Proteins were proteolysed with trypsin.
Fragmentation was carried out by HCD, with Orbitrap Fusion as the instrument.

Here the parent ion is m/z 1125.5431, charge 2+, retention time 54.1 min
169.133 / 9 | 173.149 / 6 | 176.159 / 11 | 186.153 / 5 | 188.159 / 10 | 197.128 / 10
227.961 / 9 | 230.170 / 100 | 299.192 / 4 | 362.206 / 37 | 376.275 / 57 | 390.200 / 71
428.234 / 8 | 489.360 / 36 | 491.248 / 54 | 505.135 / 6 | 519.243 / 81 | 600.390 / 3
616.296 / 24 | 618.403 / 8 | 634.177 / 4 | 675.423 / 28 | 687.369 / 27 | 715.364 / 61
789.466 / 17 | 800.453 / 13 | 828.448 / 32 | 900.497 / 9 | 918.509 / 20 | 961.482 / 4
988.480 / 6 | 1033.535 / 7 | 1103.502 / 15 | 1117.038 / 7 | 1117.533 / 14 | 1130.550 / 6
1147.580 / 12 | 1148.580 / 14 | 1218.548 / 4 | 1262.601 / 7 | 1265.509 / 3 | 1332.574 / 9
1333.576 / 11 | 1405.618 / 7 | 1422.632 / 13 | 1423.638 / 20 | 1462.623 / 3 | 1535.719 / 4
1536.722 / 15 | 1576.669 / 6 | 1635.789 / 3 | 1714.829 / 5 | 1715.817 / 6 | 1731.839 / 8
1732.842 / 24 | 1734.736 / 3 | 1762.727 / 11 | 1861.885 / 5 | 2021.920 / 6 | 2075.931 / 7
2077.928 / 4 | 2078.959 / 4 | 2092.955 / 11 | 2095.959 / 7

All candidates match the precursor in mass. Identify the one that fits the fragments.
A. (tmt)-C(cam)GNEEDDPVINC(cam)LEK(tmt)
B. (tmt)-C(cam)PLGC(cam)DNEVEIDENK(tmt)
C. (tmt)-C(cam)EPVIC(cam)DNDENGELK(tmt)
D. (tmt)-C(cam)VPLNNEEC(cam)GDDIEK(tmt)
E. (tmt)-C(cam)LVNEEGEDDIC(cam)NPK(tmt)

Candidate C. Count the b and y ions that match: 3 for A, 2 for B, 20 for C, 3 for D and 2 for E.

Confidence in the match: 99%
Assigned peaks: internal-PV-CO (169.13), internal-PV (197.13), intact tag (230.17), a1 (362.21), y1 (376.28), b1 (390.20), y2 (489.36), a2 (491.25), internal-C(cam)DND (505.14), b2 (519.24), y3-H2O (600.39), b3 (616.30), y3 (618.40), y4 (675.42), a4 (687.37), b4 (715.36), y5 (789.47), a5 (800.45), b5 (828.45), y6-H2O (900.50), y6 (918.51), b6 (988.48), y7 (1033.54), b7 (1103.50), precursor-NH3^2 (1117.04), precursor-NH3^2 M+1 (1117.53), y8-NH3 (1130.55), y8 (1147.58), y8 M+1 (1148.58), y9 (1262.60), b9 (1332.57), b9 M+1 (1333.58), y10-NH3 (1405.62), y10 (1422.63), y10 M+1 (1423.64), y11 (1535.72), y13 (1731.84)